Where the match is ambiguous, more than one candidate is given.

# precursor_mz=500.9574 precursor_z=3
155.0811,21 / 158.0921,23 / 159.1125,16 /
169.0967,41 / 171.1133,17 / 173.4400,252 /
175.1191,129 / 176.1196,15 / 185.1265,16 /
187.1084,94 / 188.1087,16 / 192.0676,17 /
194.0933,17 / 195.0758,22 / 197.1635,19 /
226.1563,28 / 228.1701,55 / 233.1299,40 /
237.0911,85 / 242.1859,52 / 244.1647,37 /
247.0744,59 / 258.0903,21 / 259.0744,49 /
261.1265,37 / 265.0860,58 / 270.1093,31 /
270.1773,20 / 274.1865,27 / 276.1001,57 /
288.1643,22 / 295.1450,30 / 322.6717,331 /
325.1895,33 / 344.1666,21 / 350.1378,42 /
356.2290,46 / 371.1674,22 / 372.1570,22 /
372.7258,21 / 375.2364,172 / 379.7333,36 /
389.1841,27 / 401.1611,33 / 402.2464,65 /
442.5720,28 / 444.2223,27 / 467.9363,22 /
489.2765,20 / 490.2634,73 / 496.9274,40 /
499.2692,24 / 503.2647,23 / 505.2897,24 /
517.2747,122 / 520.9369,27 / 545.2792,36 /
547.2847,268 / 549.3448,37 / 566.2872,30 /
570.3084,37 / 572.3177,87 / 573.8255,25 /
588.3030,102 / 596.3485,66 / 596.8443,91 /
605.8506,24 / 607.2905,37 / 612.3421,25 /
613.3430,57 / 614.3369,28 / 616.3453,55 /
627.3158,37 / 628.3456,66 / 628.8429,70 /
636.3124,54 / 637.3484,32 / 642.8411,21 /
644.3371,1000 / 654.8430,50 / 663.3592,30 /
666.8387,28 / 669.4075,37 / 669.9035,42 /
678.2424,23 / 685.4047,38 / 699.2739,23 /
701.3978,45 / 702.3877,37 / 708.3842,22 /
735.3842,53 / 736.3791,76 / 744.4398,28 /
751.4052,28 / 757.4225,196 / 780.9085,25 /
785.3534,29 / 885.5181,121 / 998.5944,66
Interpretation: VKQM(ox)IKLPGDTVR [confident, 99%]
Calculated mass: 1499.8494 Da
Precursor mass error: +0.7 ppm
Intensity explained: 53%
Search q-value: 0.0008
Source protein: Lon protease (lon, Q180E4)
Protein's organism: Clostridioides difficile
Precursor neutral mass: 1499.850 Da
Stretches of unproven order: none
Peak identities: 175.12 is y1 +R, 274.19 is y2 +V, 375.24 is y3 +T, 490.26 is y4 +D, 547.28 is y5 +G, 644.34 is y6 +P, 322.67 is y6^2, 757.42 is y7 +L, 885.52 is y8 +K, 998.59 is y9 +I, 637.35 is y11^2 +QM(ox), 701.40 is y12^2 +K, 467.94 is y12^3, 228.17 is b2 +VK, 356.23 is b3 +Q, 503.26 is b4 +M(ox), 616.35 is b5 +I, 744.44 is b6 +K, 372.73 is b6^2, 614.34 is b11^2, 158.09 is y1-NH3, 627.32 is y6-NH3, 628.35 is y11-H2O^2, 628.84 is y11-NH3^2, 155.08 is PG internal, 233.13 is M(ox)I-CO internal, 242.19 is IK internal, 261.13 is M(ox)I internal, 270.11 is PGD internal, 276.10 is QM(ox) internal, 389.18 is QM(ox)I internal

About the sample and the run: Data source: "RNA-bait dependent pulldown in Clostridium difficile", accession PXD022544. Source species: Clostridioides difficile 630. Sample conditions: strain: 630; material: cell lysate; extract: RNA-bait pull-down eluate (streptavidin beads). Protein cleavage by trypsin. The instrument was Orbitrap Fusion, and the fragmentation method was HCD.